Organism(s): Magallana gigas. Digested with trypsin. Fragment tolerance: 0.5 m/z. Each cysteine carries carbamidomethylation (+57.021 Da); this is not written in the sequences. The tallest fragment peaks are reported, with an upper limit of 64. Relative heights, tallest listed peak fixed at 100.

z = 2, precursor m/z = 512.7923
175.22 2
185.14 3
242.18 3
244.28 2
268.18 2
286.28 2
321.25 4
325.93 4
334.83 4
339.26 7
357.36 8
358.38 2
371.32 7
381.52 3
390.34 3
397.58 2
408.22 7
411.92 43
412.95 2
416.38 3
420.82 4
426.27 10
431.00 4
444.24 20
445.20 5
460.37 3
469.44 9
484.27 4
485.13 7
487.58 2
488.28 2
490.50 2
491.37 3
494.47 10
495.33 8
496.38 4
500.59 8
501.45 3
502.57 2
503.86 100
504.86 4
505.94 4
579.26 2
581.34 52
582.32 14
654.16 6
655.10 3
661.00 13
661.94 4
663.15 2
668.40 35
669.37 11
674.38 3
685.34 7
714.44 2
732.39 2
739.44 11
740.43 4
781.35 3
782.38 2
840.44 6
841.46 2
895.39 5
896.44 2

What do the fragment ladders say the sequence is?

For precursor m/z 512.7923 and charge 2+: neutral mass 1023.570 Da.

y ions in order from the C-terminus, measured from water plus a proton (19.018):
y1 175.22: +156.20 = R
y3 371.32: +196.10 = perhaps P + V (order unknown)
y4 484.27: +112.95 = L/I
y5 581.34: +97.07 = P
y6 668.40: +87.06 = S
y7 739.44: +71.04 = A
y8 840.44: +101.00 = T
End of the y ladder to MH+: 184.14 = perhaps A + L/I, or P + S (order unknown)

Beginning at a proton (1.007), read the b ions from the N-terminus:
b2 185.14: +184.13 = perhaps A + L/I, or P + S (order unknown)
b3 286.28: +101.14 = T
b4 357.36: +71.08 = A
b5 444.24: +86.88 = S

Putting the steps together: [184.13 Da]TASPL[196.10 Da]R. This is not a full sequence. L is written for L/I.

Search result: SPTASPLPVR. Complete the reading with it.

184.13 = SP (calculated 184.085)
196.10 = PV (calculated 196.121)
Calculated mass 1023.571 Da; observed 1023.570 Da.

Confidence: confident, 99%
What each peak is: p-18^2 503.86; y5 581.34; y8-18^2 411.92; y6 668.40; b5 444.24; y5 M+1 582.32; y7 739.44; y6 M+1 669.37; b5-18 426.27; y9^2 469.44; b4 357.36; y3 371.32; y8 840.44; b5 M+1 445.20; y4 484.27; y7 M+1 740.43; b2 185.14; b3 286.28; y1 175.22; b4 M+1 358.38; y8 M+1 841.46; b3-18 268.18